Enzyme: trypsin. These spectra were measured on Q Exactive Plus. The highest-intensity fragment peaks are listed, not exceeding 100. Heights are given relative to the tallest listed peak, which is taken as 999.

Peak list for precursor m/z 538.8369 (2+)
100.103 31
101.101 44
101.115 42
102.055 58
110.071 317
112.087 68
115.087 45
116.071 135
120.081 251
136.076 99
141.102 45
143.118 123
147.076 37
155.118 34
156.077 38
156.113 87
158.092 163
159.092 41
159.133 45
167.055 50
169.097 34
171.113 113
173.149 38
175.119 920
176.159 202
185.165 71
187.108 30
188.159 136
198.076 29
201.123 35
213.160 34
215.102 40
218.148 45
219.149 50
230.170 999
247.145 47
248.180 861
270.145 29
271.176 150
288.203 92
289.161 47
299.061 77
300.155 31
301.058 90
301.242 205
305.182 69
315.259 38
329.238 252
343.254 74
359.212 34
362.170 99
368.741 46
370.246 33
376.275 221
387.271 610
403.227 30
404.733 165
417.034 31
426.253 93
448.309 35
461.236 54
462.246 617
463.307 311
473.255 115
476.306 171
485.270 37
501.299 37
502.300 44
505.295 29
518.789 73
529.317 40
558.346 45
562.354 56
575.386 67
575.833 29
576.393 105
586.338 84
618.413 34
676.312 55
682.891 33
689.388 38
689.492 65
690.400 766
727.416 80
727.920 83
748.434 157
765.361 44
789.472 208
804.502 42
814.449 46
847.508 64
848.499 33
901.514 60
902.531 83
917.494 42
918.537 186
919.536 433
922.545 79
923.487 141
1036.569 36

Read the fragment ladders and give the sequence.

The precursor's neutral mass is 1075.659 Da, given m/z 538.8369 and charge 2+.

From the C-terminus, the y series, with water plus one proton (19.018) as its origin:
y1 175.119: +156.101 = R
y2 288.203: +113.084 = L/I
y3 387.271: +99.068 = V
y4 502.300: +115.029 = D
y6 748.434: +246.134 = possibly F + V (order not shown)
Mass difference, last y ion to MH+: 328.23 = V with the terminal +229.16

Start at 1.007 (a proton) and follow the b series from the N-terminus:
b1 329.238: +328.231 = V with the terminal +229.16
b2 476.306: +147.068 = F
b4 690.400: +214.094 = possibly D + V (order not shown)
b5 789.472: +99.072 = V
Subtract the last b ion from the whole peptide (MH+, less water): 269.18 = possibly L/I + R (order not shown)

The complement of y 502.300 lies 99.07 from b 476.306: V

Match: (tmt)-VFVDVIR, calculated mass 1075.659 Da. Telling L from I takes more than these masses.

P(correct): 0.99
Fragment annotation: 230.170 = whole tag | 175.119 = y1 | 690.400 = b4 | 387.271 = y3 | 329.238 = b1 | 120.081 = imm. F | 789.472 = b5 | 301.242 = a1 | 476.306 = b2 | 158.092 = y1-17 | 748.434 = y6 | 271.176 = y2-17 | 362.170 = int(FVD) | 288.203 = y2 | 112.087 = imm. R-17 | 461.236 = int(FVDV) | 502.300 = y4 | 485.270 = y4-17 | 448.309 = a2 | 370.246 = y3-17